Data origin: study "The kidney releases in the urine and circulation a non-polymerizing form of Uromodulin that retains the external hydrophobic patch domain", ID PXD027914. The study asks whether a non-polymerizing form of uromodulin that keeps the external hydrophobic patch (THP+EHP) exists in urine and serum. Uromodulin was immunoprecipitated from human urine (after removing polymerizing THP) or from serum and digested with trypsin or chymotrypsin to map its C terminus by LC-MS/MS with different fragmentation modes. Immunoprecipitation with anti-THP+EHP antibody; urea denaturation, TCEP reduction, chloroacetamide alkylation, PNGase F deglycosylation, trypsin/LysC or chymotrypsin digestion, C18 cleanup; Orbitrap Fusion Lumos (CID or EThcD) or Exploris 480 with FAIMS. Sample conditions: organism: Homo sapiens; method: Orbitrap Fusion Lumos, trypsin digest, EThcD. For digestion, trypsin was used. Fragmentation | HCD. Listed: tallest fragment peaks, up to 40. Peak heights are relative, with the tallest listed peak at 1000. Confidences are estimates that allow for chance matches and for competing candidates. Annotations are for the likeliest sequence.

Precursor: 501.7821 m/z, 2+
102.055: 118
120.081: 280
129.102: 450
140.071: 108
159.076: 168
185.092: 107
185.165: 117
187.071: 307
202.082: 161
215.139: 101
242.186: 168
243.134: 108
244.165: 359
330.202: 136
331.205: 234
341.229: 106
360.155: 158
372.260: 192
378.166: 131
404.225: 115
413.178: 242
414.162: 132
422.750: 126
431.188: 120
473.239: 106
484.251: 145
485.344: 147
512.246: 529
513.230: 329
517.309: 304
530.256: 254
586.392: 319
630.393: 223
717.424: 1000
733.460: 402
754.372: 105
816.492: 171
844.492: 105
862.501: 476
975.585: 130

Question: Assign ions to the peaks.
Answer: 404.225: y3; 517.309: y4; 630.393: y5; 717.424: y6; 816.492: y7; 187.071: b2; 159.076: a2

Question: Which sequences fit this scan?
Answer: DAVSLLQTR [firm, 99%]
Looks chimeric with: QTSNVIEFTLKPK, 3+, precursor 502.28. Ions: 244.165: y2; 372.260: y3; 431.188: b4; 485.344: y4; 530.256: b5; 586.392: y5; 733.460: y6; 862.501: y7; 975.585: y8